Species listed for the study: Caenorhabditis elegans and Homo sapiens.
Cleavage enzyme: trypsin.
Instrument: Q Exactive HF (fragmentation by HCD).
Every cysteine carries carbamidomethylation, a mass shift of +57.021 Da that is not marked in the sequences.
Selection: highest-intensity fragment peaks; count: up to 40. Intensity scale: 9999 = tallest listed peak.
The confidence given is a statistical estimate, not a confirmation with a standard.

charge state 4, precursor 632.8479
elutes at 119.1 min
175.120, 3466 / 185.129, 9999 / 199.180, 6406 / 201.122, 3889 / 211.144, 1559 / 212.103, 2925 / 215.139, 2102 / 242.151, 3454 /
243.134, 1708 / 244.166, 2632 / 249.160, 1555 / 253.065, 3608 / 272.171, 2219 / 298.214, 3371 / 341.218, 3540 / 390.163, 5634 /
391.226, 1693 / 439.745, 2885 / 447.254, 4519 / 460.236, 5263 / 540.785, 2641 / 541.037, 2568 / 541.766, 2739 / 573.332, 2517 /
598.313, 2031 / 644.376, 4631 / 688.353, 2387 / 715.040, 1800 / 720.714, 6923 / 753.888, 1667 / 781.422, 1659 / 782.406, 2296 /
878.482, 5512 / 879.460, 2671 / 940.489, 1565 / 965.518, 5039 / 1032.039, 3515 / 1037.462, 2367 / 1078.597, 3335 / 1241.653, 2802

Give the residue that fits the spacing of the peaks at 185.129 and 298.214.
Taking the difference yields 113.085, in agreement with leucine or isoleucine (L/I), residue mass 113.084.

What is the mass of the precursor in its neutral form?
The calculation (m/z − 1.00728) × 4 returns 2527.362 Da.

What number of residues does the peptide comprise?
Residues: 25.

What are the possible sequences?
IAIAPPSATLSGAHYLSPHASTLPR (prob. 99%)

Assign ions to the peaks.
175.120 is y(1) | 185.129 is b(2) | 201.122 is int(LS) | 211.144 is int(LP) | 215.139 is int(TL) | 272.171 is y(2) | 298.214 is b(3) | 391.226 is y(7)++ | 439.745 is y(8)++ | 573.332 is y(5) | 644.376 is y(6) | 688.353 is y(20)+++ | 720.714 is y(21)+++ | 753.888 is y(14)++ | 781.422 is y(7) | 878.482 is y(8) | 965.518 is y(9) | 1032.039 is y(20)++ | 1078.597 is y(10) | 1241.653 is y(11)

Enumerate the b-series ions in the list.
b2 and b3.